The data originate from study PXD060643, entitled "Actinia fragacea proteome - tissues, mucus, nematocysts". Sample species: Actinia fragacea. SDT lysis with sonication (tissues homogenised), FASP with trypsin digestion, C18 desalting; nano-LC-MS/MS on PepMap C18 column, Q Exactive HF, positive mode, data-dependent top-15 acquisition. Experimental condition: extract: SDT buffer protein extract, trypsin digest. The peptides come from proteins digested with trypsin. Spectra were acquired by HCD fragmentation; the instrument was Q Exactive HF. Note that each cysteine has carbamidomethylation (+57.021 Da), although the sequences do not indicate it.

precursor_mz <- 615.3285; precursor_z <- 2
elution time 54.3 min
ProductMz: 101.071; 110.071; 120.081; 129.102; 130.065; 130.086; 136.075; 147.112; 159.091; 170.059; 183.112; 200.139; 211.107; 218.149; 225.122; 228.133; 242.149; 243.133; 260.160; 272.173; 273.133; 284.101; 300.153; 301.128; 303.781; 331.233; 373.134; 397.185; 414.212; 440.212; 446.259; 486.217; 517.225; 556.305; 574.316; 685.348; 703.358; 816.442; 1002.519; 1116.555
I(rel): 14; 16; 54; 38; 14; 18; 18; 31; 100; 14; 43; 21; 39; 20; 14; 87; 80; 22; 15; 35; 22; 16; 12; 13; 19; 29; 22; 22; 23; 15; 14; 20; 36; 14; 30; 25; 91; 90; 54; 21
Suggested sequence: LNWLEQDLAK
Confidence: 99%
Mods: none
Molecular formula: C56H88N14O17
Intensity explained: 71%
Cleavages seen: 9 of 9
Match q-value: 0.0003
Protein match: Purple acid phosphatase (LOC116307841, A0A6P8J307)
Location: 269-278
Precursor neutral mass: 1228.642 Da
Peptide ends: one end was not made by the enzyme
Identified fragments: {"Imm-Q": 101.071, "y1-H2O+": 129.102, "y1-NH3+": 130.086, "y1+": 147.112, "Imm-W": 159.091, "a2+": 200.139, "b2-NH3+": 211.107, "y2+": 218.149, "internal-LE-H2O": 225.122, "b2+": 228.133, "internal-LE": 243.133, "internal-NW-CO": 273.133, "internal-DLA": 300.153, "internal-NW": 301.128, "y3+": 331.233, "internal-EQD": 373.134, "b3-NH3+": 397.185, "b3+": 414.212, "y4+": 446.259, "internal-LEQD": 486.217, "y5-H2O+": 556.305, "y5+": 574.316, "y6-H2O+": 685.348, "y6+": 703.358, "y7+": 816.442, "y8+": 1002.519, "y9+": 1116.555}